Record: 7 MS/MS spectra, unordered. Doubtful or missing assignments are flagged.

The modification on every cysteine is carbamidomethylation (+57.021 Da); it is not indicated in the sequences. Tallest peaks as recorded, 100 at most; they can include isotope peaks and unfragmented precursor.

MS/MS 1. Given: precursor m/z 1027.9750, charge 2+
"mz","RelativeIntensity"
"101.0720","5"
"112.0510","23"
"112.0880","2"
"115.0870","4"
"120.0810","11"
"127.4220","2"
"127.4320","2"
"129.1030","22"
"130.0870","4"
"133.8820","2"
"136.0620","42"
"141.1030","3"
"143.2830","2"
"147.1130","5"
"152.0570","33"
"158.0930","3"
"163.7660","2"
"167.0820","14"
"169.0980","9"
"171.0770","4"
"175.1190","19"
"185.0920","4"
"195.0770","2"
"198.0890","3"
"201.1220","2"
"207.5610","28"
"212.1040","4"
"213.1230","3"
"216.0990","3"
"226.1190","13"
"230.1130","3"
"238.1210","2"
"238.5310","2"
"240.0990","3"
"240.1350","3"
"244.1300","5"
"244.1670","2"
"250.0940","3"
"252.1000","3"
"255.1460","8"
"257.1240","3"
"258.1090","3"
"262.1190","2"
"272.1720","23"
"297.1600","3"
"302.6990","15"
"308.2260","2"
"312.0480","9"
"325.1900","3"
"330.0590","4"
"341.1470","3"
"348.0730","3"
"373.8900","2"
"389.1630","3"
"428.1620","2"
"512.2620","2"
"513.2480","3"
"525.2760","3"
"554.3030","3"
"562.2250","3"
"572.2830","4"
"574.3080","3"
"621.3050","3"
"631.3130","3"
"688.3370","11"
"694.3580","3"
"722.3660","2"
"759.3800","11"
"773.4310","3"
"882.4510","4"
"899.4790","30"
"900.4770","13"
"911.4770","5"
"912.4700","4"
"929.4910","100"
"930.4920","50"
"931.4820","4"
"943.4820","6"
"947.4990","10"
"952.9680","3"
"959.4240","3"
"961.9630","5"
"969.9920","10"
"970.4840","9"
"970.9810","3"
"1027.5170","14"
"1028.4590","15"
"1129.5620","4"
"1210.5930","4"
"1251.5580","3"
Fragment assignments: y1 +R 175.1190 | y2 +P 272.1720 | y7 688.3370 | y8 +A 759.3800 | y11 +EQL 1129.5620 | b2 +QS 216.0990 | b6 631.3130 | y1-NH3 158.0930 | y2-NH3 255.1460 | b2-H2O 198.0890 | a1 101.0720 | imm(R-NH3) 112.0880
Call: QSINSTS(ph)KEQLAGGSTNPR (35%); or QSINS(ph)TSKEQLAGGSTNPR (25%); or QSINST(ph)SKEQLAGGSTNPR (15%); or QS(ph)INSTSKEQLAGGSTNPR (10%)

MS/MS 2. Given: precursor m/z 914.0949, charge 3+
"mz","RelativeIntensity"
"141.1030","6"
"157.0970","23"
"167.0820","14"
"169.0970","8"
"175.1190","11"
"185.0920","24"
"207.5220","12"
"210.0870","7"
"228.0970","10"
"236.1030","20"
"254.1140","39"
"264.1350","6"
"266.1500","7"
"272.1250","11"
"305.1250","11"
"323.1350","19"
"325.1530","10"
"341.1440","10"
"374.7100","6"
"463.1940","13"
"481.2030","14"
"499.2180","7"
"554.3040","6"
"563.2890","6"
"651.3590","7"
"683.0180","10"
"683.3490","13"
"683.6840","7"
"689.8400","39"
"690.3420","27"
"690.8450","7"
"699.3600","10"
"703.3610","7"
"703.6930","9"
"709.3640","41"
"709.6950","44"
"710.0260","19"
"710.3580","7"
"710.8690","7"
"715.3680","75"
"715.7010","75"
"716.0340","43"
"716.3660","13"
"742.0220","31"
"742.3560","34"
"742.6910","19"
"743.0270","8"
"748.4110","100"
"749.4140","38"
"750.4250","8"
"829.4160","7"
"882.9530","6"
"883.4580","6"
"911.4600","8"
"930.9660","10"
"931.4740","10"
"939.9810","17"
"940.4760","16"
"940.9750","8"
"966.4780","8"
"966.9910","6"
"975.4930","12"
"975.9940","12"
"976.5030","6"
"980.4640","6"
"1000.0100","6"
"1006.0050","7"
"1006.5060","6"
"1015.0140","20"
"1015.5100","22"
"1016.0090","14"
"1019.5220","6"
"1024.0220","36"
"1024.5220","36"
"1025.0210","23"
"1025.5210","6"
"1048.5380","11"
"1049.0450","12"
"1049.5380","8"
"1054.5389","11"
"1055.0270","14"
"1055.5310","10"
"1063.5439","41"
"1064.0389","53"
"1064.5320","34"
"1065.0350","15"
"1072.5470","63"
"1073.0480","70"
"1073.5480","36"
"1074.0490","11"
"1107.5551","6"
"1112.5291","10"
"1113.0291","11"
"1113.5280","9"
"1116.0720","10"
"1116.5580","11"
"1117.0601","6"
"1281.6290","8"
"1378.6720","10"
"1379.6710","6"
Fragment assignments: y1 +R 175.1190 | y6 554.3040 | y7 +P 651.3590 | y8 +P 748.4110 | y8++ 374.7100 | y11 +PSS 1019.5220 | y15++ 710.8690 | y19++ 882.9530 | y20++ +G 911.4600 | y21++ +G 939.9810 | y22++ +A 975.4930 | y23++ +P 1024.0220 | y24++ +P 1072.5470 | y25++ +S 1116.0720 | y21-H2O++ 930.9660 | y22-H2O++ 966.4780 | y23-H2O++ 1015.0140 | y24-H2O++ 1063.5439 | b3-H3PO4 228.0970 | b4-H3PO4 325.1530 | b6-H3PO4 499.2180 | internal-PA-CO 141.1030 | internal-GV 157.0970 | internal-PS-H2O 167.0820 | internal-PA 169.0970 | internal-PS 185.0920 | internal-PSS-H2O 254.1140 | internal-PPA 266.1500 | internal-PSS 272.1250 | y8 M+1 749.4140 | y19++ M+1 883.4580 | y21-H2O++ M+1 931.4740 | y21++ M+1 940.4760 | y21++ M+2 940.9750 | y22++ M+1 975.9940 | y22++ M+2 976.5030 | y23-H2O++ M+1 1015.5100 | y23-H2O++ M+2 1016.0090 | y23++ M+1 1024.5220 | y23++ M+2 1025.0210 | y23++ M+3 1025.5210 | y24-H2O++ M+1 1064.0389 | y24-H2O++ M+2 1064.5320 | y24-H2O++ M+3 1065.0350 | y24++ M+1 1073.0480 | y24++ M+2 1073.5480 | y24++ M+3 1074.0490
Call: ASS(ph)PSSPPAGGSTGVSSARPSSPPPPGGAR (85%); or AS(ph)SPSSPPAGGSTGVSSARPSSPPPPGGAR (5%); or ASSPSS(ph)PPAGGSTGVSSARPSSPPPPGGAR (5%)
Modified residues: phosphorylation on S3
Elemental formula: C110H179N36O44P

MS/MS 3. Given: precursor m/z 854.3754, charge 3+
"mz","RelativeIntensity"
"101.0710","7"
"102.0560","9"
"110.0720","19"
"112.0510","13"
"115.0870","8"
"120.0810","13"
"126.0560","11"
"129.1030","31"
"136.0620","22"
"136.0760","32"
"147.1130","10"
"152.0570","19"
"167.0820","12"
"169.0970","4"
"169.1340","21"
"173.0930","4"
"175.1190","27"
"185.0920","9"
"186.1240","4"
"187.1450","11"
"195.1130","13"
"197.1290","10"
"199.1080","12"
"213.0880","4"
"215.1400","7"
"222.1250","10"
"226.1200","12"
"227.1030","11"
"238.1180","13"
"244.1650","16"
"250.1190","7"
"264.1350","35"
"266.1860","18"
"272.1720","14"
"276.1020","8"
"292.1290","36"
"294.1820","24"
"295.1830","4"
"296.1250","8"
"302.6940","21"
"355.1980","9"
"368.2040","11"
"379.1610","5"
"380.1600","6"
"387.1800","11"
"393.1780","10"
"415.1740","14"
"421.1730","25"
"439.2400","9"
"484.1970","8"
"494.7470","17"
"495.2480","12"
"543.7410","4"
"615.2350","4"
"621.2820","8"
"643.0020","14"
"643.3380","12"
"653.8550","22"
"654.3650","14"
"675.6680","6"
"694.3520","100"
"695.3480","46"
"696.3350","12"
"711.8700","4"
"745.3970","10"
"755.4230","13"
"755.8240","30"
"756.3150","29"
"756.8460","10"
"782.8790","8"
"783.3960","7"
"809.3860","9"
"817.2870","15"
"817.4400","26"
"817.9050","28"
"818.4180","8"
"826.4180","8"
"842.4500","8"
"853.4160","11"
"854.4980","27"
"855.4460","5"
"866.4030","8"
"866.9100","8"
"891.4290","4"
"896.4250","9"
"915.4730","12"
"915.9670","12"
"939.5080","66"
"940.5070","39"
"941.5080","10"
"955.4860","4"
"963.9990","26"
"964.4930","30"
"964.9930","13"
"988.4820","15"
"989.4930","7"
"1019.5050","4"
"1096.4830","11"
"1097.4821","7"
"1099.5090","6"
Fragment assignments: y1 +R 175.1190 | y7 745.3970 | y8 +P 842.4500 | y9 +P 939.5080 | y15++ 866.4030 | y12-H3PO4++ 653.8550 | y17-H3PO4++ 915.4730 | y18-H3PO4++ 963.9990 | b2-H3PO4 213.0880 | imm(Q) 101.0710 | imm(E) 102.0560 | imm(F) 120.0810 | y15++ M+1 866.9100 | y17-H3PO4++ M+1 915.9670 | y9 M+1 940.5070 | y9 M+2 941.5080 | y18-H3PO4++ M+1 964.4930 | y18-H3PO4++ M+2 964.9930
Call: (ac)-TS(ph)PEPPVPDDQRT(ph)PPPPTFAGR (85%); or (ac)-T(ph)SPEPPVPDDQRT(ph)PPPPTFAGR (5%)
Modified residues: acetylation on the N-terminus, phosphorylation on S2 and phosphorylation on T13
Elemental formula: C106H163N29O41P2

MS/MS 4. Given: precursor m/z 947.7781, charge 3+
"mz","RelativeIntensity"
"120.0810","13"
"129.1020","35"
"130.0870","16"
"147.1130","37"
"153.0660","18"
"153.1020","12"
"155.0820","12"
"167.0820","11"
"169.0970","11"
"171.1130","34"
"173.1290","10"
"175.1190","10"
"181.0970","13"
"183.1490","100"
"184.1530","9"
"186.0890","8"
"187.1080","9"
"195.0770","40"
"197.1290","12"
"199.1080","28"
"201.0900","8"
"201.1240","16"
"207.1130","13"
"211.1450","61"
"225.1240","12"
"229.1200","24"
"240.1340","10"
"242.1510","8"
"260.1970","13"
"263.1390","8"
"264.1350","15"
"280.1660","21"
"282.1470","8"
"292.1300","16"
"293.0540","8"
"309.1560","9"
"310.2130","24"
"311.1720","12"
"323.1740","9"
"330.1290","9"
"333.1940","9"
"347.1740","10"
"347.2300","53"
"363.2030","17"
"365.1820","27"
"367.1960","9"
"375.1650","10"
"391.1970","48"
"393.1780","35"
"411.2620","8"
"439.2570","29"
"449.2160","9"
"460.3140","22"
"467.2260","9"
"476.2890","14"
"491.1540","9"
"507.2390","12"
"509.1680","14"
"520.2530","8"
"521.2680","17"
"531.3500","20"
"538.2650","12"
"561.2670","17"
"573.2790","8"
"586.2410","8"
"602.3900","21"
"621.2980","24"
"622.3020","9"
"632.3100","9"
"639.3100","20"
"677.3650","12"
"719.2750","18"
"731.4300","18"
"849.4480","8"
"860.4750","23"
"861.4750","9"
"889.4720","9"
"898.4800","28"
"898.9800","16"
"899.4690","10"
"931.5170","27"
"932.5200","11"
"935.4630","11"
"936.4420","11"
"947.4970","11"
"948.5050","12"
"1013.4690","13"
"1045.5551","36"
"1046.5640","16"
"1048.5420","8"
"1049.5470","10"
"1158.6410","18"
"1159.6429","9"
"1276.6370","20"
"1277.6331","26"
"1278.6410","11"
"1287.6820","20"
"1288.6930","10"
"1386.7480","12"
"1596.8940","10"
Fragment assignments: y1 +K 147.1130 | y2 +L 260.1970 | y3 +S 347.2300 | y4 +L 460.3140 | y5 +A 531.3500 | y6 +A 602.3900 | y7 +E 731.4300 | y8 +E 860.4750 | y9 +A 931.5170 | y10 +N 1045.5551 | y11 +L 1158.6410 | y12 +E 1287.6820 | y13 +V 1386.7480 | y15 +PI 1596.8940 | b4 509.1680 | y1-H2O 129.1020 | y1-NH3 130.0870 | b2-H2O 293.0540 | b4-H2O 491.1540 | internal-PAA 240.1340 | internal-PIV 310.2130 | internal-AEE 330.1290 | internal-PTPA 367.1960 | internal-PIVE 439.2570 | y8 M+1 861.4750 | y9 M+1 932.5200 | y10 M+1 1046.5640 | y11 M+1 1159.6429 | y12 M+1 1288.6930
Call: (ac)-ST(ph)PTPAASGTAT(ph)PIVELNAEEAALSLK (20%); or (ac)-ST(ph)PTPAAS(ph)GTATPIVELNAEEAALSLK (15%); or (ac)-STPT(ph)PAASGTAT(ph)PIVELNAEEAALSLK (10%); or (ac)-S(ph)T(ph)PTPAASGTATPIVELNAEEAALSLK (10%)

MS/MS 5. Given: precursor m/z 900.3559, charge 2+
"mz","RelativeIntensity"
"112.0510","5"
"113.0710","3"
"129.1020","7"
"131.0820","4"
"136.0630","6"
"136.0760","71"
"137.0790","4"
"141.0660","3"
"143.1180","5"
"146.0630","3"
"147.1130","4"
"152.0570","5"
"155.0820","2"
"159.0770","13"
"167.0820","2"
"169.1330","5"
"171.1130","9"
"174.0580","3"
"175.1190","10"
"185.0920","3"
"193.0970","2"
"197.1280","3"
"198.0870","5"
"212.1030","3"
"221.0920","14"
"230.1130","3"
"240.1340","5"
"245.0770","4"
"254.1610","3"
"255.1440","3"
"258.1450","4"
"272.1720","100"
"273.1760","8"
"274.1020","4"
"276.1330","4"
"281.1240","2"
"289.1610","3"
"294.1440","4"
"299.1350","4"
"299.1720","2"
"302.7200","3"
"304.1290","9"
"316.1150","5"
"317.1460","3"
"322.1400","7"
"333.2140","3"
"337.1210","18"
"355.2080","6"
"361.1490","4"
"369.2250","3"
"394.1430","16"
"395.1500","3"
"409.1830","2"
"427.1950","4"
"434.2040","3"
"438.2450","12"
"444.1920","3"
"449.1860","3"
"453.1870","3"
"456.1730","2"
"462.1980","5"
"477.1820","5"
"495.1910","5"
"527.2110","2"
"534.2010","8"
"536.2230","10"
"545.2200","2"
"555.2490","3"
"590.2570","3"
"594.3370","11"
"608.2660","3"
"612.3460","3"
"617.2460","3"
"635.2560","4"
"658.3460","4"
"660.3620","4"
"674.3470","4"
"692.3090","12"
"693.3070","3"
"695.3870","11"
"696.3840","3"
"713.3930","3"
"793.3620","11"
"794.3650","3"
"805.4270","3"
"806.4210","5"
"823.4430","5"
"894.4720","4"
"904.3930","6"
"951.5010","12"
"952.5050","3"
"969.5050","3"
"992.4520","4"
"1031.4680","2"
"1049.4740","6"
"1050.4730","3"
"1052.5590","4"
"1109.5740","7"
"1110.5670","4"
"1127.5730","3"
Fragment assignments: y1 +R 175.1190 | y2 +P 272.1720 | y3 +T(ph) 453.1870 | b1 +(ac)-M 174.0580 | b2 +Y 337.1210 | b3 +G 394.1430 | b4 +T 495.1910 | y2-H2O 254.1610 | y2-NH3 255.1440 | y3-H3PO4 355.2080 | y4-H3PO4 536.2230 | y6-H3PO4 692.3090 | y7-H3PO4 793.3620 | y9-H3PO4 992.4520 | y10-H3PO4 1049.4740 | b4-H2O 477.1820 | b5-H2O 534.2010 | b6-H2O 635.2560 | a1 146.0630 | internal-GT-CO 131.0820 | internal-GT-H2O 141.0660 | internal-GT 159.0770 | internal-YG-CO 193.0970 | internal-QT-H2O 212.1030 | internal-YG 221.0920 | internal-QT 230.1130 | internal-TGV-H2O 240.1340 | internal-TGV 258.1450 | internal-YGT-H2O 304.1290 | internal-GTGT 317.1460 | internal-YGT 322.1400 | imm(Y) 136.0760 | imm(Y) M+1 137.0790 | y2 M+1 273.1760 | b3 M+1 395.1500 | y6-H3PO4 M+1 693.3070 | y7-H3PO4 M+1 794.3650 | y10-H3PO4 M+1 1050.4730
Call: (ac)-MYGTGTGAQTGVT(ph)T(ph)PR (65%); or (ac)-MYGTGTGAQT(ph)GVTT(ph)PR (25%)

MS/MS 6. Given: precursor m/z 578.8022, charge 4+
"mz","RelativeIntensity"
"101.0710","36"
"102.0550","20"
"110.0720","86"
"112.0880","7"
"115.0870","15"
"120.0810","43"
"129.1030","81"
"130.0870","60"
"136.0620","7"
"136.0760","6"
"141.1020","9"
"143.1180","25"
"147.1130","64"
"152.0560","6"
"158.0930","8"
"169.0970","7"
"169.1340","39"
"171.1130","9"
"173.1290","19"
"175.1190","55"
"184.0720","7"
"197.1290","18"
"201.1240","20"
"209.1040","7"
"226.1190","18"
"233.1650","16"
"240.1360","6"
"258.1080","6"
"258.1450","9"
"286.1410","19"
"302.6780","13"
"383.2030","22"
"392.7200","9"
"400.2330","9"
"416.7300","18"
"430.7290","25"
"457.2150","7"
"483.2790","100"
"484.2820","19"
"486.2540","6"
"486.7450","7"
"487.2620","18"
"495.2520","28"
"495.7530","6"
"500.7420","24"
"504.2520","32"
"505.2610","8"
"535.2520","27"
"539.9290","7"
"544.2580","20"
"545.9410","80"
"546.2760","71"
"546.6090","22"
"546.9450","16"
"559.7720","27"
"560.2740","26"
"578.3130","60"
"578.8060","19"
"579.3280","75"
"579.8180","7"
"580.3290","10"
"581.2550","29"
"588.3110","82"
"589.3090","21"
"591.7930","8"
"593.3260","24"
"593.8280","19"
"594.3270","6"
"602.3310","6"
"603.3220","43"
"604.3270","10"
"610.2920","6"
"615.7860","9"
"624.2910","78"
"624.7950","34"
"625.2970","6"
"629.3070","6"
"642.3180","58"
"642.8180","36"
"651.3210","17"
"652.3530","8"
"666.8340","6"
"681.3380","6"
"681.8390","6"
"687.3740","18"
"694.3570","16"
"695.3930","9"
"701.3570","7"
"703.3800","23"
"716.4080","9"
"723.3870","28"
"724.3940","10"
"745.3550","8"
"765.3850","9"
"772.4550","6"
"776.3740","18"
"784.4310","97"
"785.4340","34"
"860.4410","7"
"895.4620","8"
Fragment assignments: y1 +R 175.1190 | y3 +PQ 400.2330 | y4 +S 487.2620 | y5 +T 588.3110 | y6 +V 687.3740 | y7 +P 784.4310 | y7++ 392.7200 | b4 581.2550 | b8++ 500.7420 | b9++ +S 544.2580 | b11++ +LT 651.3210 | y1-NH3 158.0930 | y3-NH3 383.2030 | y8-NH3 895.4620 | b4-H3PO4 483.2790 | b9-H2O++ 535.2520 | b10-H2O++ 591.7930 | b11-H3PO4++ 602.3310 | b11-H2O++ 642.3180 | parent++++ 578.8060 | internal-TSP 286.1410 | imm(Q) 101.0710 | imm(R-NH3) 112.0880 | b4-H3PO4 M+1 484.2820 | y5 M+1 589.3090 | b11-H2O++ M+1 642.8180 | y7 M+1 785.4340
Call: SRRT(ph)PPPQSLTVQPVTSPQR (90%); or S(ph)RRTPPPQSLTVQPVTSPQR (10%)
Modified residues: phosphorylation on T4
Elemental formula: C95H163N32O33P

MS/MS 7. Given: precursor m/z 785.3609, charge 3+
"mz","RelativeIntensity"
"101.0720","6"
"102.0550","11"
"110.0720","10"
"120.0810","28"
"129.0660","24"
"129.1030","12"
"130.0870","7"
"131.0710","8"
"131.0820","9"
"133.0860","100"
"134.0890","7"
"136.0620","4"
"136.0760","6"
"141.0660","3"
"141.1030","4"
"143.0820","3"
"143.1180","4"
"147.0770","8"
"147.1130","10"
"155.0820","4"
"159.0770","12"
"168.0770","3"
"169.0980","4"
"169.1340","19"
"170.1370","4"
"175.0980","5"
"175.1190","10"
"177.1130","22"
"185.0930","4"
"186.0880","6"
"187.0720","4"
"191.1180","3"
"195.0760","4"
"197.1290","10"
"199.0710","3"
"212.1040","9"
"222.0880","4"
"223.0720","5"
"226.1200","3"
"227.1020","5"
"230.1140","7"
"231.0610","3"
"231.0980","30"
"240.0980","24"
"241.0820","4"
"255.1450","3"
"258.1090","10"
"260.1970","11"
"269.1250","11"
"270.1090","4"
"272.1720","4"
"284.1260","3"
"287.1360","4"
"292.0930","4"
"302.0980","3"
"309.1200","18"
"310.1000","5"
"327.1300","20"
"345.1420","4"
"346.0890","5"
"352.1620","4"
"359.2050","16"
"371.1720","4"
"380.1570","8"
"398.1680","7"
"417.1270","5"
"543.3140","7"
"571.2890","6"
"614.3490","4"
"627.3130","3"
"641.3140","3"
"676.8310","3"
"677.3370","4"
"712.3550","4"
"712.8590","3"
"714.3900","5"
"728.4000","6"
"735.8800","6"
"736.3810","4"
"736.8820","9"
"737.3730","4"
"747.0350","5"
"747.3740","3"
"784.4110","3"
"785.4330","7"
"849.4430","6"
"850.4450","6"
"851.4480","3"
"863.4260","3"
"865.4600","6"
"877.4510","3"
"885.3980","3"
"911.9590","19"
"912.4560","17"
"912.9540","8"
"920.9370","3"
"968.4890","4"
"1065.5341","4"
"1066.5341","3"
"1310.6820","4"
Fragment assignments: y1 +R 175.1190 | y2 +P 272.1720 | y3 +S 359.2050 | y5 +PD 571.2890 | b2 +QG 186.0880 | b3 +T 287.1360 | y2-NH3 255.1450 | y17-H3PO4++ 863.4260 | y18-H3PO4++ 911.9590 | b2-H2O 168.0770 | b3-H2O 269.1250 | b3-NH3 270.1090 | a1 101.0720 | imm(F) 120.0810 | y18-H3PO4++ M+1 912.4560 | y18-H3PO4++ M+2 912.9540
Call: QGTFPGNLSRTPSSTAT(ph)PDSPR (45%); or QGTFPGNLSRT(ph)PSSTATPDSPR (15%); or QGTFPGNLSRTPSS(ph)TATPDSPR (10%); or QGTFPGNLSRTPSST(ph)ATPDSPR (10%)

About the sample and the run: This one is from Neurospora crassa. Cleaved with trypsin. Data acquired on Q Exactive.